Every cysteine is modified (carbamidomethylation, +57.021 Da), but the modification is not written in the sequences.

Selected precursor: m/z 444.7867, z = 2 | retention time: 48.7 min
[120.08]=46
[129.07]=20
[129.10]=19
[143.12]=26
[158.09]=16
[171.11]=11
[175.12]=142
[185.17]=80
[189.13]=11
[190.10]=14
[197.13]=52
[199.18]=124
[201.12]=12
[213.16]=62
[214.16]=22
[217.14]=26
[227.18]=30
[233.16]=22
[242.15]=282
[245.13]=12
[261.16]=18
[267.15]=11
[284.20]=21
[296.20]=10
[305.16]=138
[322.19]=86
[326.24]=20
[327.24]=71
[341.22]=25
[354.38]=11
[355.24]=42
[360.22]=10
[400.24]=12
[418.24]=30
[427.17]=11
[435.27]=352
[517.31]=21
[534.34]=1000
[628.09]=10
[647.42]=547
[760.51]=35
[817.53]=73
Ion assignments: y1 at 175.12, y2 at 322.19, y3 at 435.27, y4 at 534.34, y5 at 647.42, y6 at 760.51, y7 at 817.53, b2 at 129.07, b3 at 242.15, b4 at 355.24, y1-NH3 at 158.09, y2-NH3 at 305.16, y3-NH3 at 418.24, y4-NH3 at 517.31, a3 at 214.16, a4 at 327.24, internal GL-CO at 143.12, internal GL at 171.11, internal IV-CO at 185.17, internal LI-CO at 199.18, internal IV at 213.16, internal LI at 227.18, internal IF-CO at 233.16, internal IF at 261.16, internal GLI at 284.20, internal LIV at 326.24, immonium F at 120.08
Putative IDs:
  AGLIVIFR [0.99]
Modifications: none | Calculated mass: 887.5593 Da | Matched intensity: 93% | Neutral mass: 887.559 Da | Residues the ladder does not order: none

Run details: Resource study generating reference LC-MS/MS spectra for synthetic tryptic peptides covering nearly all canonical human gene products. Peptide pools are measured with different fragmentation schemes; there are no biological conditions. The sample: run type: standard. Which fragmentation method? HCD. The sample consists of synthetic peptides.